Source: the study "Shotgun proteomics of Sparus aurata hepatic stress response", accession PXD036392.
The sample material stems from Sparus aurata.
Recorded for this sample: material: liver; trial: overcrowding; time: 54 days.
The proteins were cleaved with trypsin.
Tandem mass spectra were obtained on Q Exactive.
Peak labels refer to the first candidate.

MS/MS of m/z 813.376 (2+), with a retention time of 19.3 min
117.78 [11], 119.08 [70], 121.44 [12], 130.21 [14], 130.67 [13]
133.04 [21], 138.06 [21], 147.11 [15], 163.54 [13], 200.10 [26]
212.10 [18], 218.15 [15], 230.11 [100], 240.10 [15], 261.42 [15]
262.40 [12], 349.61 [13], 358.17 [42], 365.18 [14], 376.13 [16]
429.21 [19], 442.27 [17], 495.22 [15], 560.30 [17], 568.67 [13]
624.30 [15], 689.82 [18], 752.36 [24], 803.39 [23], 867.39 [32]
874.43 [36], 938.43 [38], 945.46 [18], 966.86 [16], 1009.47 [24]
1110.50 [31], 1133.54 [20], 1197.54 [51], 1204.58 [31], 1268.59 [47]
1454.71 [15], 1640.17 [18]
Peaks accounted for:
- 230.11: b2
- 1197.54: y12
- 1268.59: y13
- 358.17: b3
- 938.43: y9
- 874.43: y9-CH4SO
- 867.39: y8
- 1204.58: y13-CH4SO
- 1110.50: y11
- 200.10: internal QA
- 752.36: y7
- 1009.47: y10
- 803.39: y8-CH4SO
- 1133.54: y12-CH4SO
- 429.21: b4
- 689.82: y14-H2O(2+)
- 945.46: y10-CH4SO
- 212.10: b2-H2O
- 218.15: y2
- 624.30: y6
- 147.11: y1
- 365.18: y3
Proposed sequence: TQQASTAADQSATM[Oxidation]AK, 99%
Mods: oxidation on M14 | Chemical formula: C63H108N20O28S | Monoisotopic mass: 1624.7363 Da | Share of listed intensity explained: 65% | Bonds covered: 12 of 15 | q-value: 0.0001 | From protein: Bridge-like lipid transfer protein family member 3B (BLTP3B, A0A671VSM0) | Position in protein: 292-307 | Taxon: Sparus aurata | Residues the ladder does not order: T1-Q2, S11-T13